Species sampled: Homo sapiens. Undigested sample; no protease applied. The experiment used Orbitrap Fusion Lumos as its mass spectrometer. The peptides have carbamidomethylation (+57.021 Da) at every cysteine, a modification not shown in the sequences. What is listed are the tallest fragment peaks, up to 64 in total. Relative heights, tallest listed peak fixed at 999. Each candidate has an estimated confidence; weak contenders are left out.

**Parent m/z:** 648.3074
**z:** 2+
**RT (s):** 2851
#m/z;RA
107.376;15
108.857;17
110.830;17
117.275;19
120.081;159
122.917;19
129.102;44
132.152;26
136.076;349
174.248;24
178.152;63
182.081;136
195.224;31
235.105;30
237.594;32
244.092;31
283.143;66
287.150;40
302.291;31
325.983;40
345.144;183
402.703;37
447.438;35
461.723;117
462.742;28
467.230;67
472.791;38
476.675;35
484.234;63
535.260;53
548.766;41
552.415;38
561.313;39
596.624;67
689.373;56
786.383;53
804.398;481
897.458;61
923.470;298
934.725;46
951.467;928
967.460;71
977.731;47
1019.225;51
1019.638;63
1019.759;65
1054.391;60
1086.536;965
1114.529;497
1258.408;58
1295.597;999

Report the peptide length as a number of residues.
A total of 10 residues.

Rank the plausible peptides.
FRKEAGDFYY
Confidence in the match: 99%
Competing matches: none

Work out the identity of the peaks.
120.08 (F immonium) | 136.08 (Y immonium) | 182.08 (y1) | 244.09 (internal AGD) | 287.15 (b2-NH3) | 345.14 (y2) | 402.70 (b7 2+) | 467.23 (b8-H2O 2+) | 548.77 (b9-H2O 2+) | 561.31 (b4) | 689.37 (b6) | 786.38 (b7-H2O) | 804.40 (b7) | 923.47 (a8) | 951.47 (b8) | 1086.54 (a9) | 1114.53 (b9) | 1295.60 (prec)

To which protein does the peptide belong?
Transcription factor 20 (TCF20, Q9UGU0), residues 82 to 91.

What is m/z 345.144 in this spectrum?
The signal at m/z 345.144 corresponds to y2, namely the last 2 residues (YY), charge 1+.

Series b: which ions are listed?
b4, b6, b7, b8 and b9.